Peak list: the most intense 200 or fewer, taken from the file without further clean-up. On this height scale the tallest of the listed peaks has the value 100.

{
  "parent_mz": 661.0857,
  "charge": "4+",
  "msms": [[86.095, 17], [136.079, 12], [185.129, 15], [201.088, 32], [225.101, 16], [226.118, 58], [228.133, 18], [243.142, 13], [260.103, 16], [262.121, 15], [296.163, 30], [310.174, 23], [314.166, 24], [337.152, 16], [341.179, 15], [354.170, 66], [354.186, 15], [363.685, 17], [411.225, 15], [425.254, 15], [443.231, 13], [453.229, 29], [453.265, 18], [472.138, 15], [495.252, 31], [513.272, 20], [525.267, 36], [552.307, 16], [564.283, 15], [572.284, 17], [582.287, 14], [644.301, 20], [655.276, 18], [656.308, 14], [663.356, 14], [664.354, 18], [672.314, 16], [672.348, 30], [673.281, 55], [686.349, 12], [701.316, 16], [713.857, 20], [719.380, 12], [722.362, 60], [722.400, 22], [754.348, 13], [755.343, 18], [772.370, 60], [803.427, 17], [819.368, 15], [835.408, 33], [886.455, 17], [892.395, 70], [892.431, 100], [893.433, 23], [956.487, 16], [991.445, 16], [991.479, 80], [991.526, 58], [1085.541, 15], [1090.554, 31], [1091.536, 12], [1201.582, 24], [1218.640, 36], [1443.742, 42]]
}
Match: EALAQC[Carbamidomethyl]VLAEIPQQVVGYFNTYK (almost certain, 99%)
Modifications: carbamidomethylation on C6
Molecular formula: C120H185N29O36S
Theoretical neutral mass: 2640.3258 Da
Mass error: -4.6 ppm
Backbone bonds with an ion: 16 of 22
Fragment matches:
y2 310.174
y3 411.225
y4 525.267
y5 672.348
y6 835.408
y7 892.431
y8 991.479
y9 1090.554
y10 1218.640
y12 1443.742
y12++ 722.362
b2 201.088
b3 314.166
b5 513.272
b7 772.370
b9 956.487
b10 1085.541
y10-NH3 1201.582
y12-NH3++ 713.857
b3-H2O 296.163
b5-H2O 495.252
b6-H2O 655.276
b7-H2O 754.348
b7-NH3 755.343
internal AL 185.129
internal PQ 226.118
internal QV 228.133
internal FN 262.121
Imm-L/I 86.095
Imm-Y 136.079
y7 isotope 893.433

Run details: Origin (species): Homo sapiens. Conditions of this sample: strain: 585A1 induced pluripotent stem cell line; material: cells. The enzyme used for digestion was trypsin. Source instrument: TripleTOF 5600.